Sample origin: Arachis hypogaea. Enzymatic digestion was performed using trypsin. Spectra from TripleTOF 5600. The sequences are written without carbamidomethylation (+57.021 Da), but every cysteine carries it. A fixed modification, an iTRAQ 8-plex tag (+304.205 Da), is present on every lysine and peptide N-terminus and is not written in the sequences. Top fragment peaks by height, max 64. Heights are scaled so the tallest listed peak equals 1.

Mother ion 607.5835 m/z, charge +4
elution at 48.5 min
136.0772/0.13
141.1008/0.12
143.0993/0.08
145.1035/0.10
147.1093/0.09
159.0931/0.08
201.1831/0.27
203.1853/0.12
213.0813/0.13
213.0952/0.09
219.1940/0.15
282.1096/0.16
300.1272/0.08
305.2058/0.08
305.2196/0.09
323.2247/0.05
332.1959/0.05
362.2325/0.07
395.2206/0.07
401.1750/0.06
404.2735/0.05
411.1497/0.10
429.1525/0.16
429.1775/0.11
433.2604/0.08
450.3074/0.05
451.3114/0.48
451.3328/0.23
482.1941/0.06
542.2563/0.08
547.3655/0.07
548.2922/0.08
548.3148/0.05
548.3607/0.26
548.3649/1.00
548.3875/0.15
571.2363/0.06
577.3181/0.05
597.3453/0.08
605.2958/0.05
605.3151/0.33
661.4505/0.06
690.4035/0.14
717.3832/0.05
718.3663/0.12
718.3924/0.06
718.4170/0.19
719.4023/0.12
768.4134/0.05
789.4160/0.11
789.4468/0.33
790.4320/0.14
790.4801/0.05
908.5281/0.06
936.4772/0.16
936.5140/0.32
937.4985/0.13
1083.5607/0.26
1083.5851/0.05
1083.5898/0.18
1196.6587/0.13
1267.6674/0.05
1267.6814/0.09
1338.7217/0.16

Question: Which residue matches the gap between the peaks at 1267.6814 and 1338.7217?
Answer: The gap is 71.0403, which matches alanine (A), residue mass 71.0371.

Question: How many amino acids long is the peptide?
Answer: 18 residues.

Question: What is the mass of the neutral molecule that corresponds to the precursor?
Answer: Applying (m/z − 1.00728) × 4 yields 2426.305 Da.

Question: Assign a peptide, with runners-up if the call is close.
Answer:
#1 GADGIAFFIAAPDSEIPK (near certain)

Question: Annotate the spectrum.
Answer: y2 = 548.3649; y1 = 451.3114; b6 = 789.4468; b4 = 605.3151; b7 = 936.5140; b11 = 1338.7217; a5 = 690.4035; b9 = 1196.6587; b10 = 1267.6814; b3 = 548.2922; b2 = 433.2604; b1 = 362.2325; b5 = 718.3924; y3 = 661.4505; b8 = 1083.5851; y4 = 790.4801; int(IAF) = 332.1959; a4 = 577.3181

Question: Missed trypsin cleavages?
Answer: No.